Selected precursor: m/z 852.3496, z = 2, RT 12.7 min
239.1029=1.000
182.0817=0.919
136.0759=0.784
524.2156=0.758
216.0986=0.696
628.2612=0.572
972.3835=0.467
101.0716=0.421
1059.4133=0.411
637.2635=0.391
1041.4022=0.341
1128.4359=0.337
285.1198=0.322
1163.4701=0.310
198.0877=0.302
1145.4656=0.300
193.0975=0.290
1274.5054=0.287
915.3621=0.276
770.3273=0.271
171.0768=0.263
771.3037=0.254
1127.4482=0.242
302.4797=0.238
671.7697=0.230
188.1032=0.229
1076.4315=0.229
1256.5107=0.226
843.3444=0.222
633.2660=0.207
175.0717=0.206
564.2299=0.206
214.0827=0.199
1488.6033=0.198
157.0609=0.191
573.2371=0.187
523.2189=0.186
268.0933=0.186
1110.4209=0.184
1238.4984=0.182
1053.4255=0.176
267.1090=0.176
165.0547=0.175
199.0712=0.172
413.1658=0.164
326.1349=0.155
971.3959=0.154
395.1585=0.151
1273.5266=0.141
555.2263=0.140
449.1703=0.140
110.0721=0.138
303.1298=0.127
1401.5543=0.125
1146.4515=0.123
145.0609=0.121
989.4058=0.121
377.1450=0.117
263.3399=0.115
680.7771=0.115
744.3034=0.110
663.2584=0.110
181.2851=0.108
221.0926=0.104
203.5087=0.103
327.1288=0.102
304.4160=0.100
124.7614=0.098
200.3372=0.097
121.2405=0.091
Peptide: QSSYGQHGSGSSQSSGY [99%]
Chemical formula: C68H98N22O30
Matched intensity: 70%
Backbone bonds with an ion: 12 of 16
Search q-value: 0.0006
Protein match: Filaggrin-2 (FLG2, Q5D862)
Neutral mass: 1702.685 Da
Peptide ends: one end was not made by the enzyme
Stretches of unproven order: Q1-S2, H7-G10
Assignments: 182.0817: y1; 239.1029: y2; 326.1349: y3; 413.1658: y4; 628.2612: y6; 1053.4255: y11; 1238.4984: y13; 1401.5543: y14; 1488.6033: y15; 216.0986: b2; 303.1298: b3; 523.2189: b5; 989.4058: b10; 1076.4315: b11; 1163.4701: b12; 221.0926: y2-H2O; 395.1585: y4-H2O; 198.0877: b2-H2O; 199.0712: b2-NH3; 285.1198: b3-H2O; 449.1703: b4-NH3; 633.2660: b6-H2O; 770.3273: b7-H2O; 771.3037: b7-NH3; 915.3621: b9-NH3; 971.3959: b10-H2O; 972.3835: b10-NH3; 1059.4133: b11-NH3; 1145.4656: b12-H2O; 1146.4515: b12-NH3; 573.2371: b12-H2O++; 1273.5266: b13-H2O; 1274.5054: b13-NH3; 637.2635: b13-H2O++; 680.7771: b14-H2O++; 101.0716: a1; 188.1032: a2; 843.3444: prec-H2O++; 145.0609: GS internal; 157.0609: SS-H2O internal; 175.0717: SS internal; 110.0721: Imm-H; 136.0759: Imm-Y

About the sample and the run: This one is from Homo sapiens. The sample: material: skin epidermis. Protein cleavage by trypsin. Instrument: Q Exactive (fragmentation by HCD).